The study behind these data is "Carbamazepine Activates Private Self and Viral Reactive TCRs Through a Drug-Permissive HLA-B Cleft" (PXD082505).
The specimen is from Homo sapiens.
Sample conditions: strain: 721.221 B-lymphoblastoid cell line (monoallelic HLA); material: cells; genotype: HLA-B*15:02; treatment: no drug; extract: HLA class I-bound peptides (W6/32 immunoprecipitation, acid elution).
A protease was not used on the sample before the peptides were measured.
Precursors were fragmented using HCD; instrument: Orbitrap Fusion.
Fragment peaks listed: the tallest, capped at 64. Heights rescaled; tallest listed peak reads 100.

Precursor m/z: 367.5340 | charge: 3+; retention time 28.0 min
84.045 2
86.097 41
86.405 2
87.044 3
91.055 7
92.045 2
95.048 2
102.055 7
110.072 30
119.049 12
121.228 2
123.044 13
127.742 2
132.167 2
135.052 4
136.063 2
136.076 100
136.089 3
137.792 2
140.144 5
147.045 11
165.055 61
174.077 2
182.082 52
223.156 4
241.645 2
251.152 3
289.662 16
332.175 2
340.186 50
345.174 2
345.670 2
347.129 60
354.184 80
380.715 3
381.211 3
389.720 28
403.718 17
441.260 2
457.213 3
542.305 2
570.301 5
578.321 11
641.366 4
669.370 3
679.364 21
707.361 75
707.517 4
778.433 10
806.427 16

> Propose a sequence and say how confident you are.
HLRGNEVLY 98%

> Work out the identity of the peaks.
m/z 84.045: imm E-H2O
m/z 86.097: imm L/I
m/z 102.055: imm E
m/z 110.072: imm H
m/z 136.076: imm Y
m/z 182.082: y1
m/z 223.156: a2
m/z 251.152: b2
m/z 289.662: b5++
m/z 345.174: b6-H2O++
m/z 345.670: b6-NH3++
m/z 354.184: b6++
m/z 403.718: b7++
m/z 441.260: int(LRGN)
m/z 457.213: int(RGNE)
m/z 578.321: b5
m/z 679.364: a6
m/z 707.361: b6
m/z 778.433: a7
m/z 806.427: b7

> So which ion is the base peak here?
The ion at m/z 136.076 is imm Y, corresponding to the immonium ion of tyrosine.

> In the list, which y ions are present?
y1.